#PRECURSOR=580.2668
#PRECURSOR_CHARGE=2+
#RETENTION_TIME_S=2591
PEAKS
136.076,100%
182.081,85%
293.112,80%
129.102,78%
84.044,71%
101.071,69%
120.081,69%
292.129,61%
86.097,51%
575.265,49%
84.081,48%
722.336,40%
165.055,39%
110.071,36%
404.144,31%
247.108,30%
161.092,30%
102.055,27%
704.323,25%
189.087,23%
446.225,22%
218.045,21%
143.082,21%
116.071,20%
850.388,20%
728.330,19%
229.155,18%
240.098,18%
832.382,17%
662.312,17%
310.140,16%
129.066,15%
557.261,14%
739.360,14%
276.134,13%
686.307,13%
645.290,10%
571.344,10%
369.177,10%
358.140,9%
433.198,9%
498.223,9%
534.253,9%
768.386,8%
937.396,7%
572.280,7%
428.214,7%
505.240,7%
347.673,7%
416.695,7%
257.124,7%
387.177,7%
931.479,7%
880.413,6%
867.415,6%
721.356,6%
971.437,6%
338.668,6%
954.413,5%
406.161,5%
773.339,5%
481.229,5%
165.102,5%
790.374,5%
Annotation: 182.081 (y1) | 310.140 (y2) | 971.437 (y7) | 189.087 (b2) | 446.225 (b4) | 575.265 (b5) | 722.336 (b6) | 850.388 (b7) | 292.129 (y2-H2O) | 293.112 (y2-NH3) | 954.413 (y7-NH3) | 428.214 (b4-H2O) | 557.261 (b5-H2O) | 704.323 (b6-H2O) | 832.382 (b7-H2O) | 416.695 (b7-H2O(2+)) | 161.092 (a2) | 257.124 (internal QQ) | 276.134 (internal FQ) | 406.161 (internal EEF) | 534.253 (internal KEEF) | 84.044 (Imm-E-H2O) | 84.081 (Imm-K-NH3) | 101.071 (Imm-Q) | 102.055 (Imm-E) | 120.081 (Imm-F) | 136.076 (Imm-Y)
Call: STKEEFQQY, probability 99%
Elemental formula: C51H74N12O19
Theoretical neutral mass: 1158.5193 Da
Precursor mass error: -0.2 ppm
Explained intensity: 61%
Taxon: Homo sapiens
Observed mass: 1158.519 Da
Residues whose order the peaks leave open: S1-T2, K3-E4

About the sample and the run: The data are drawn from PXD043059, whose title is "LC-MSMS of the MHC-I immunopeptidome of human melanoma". The sample analysed here came from Homo sapiens. The peptides went into the measurement without being digested by a protease. Tandem mass spectra were obtained on orbitrap.